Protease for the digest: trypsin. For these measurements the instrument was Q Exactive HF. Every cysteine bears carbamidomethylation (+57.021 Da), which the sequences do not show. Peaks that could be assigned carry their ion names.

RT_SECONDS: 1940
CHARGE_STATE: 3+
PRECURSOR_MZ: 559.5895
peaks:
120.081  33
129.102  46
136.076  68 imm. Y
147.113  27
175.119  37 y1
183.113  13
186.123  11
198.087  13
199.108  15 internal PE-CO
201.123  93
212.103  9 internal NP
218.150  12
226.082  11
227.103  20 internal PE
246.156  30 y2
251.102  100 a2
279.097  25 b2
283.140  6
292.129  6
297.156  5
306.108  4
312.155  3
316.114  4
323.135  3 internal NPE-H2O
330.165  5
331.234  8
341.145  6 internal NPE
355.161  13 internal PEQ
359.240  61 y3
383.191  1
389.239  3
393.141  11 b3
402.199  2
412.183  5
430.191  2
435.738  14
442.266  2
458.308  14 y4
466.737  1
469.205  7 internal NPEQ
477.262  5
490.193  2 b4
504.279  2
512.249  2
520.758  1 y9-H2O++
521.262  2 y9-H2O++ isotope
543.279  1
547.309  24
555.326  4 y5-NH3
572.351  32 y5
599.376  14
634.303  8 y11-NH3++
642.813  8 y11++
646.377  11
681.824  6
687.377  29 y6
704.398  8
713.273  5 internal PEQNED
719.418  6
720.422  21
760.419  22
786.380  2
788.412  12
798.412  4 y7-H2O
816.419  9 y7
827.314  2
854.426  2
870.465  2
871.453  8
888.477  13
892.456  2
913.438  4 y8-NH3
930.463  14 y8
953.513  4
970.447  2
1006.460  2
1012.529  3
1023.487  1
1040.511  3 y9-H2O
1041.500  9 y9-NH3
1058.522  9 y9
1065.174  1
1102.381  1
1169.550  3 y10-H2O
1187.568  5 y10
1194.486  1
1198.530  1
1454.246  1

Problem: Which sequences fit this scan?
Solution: DYNPEQNEDNVLAR (99%)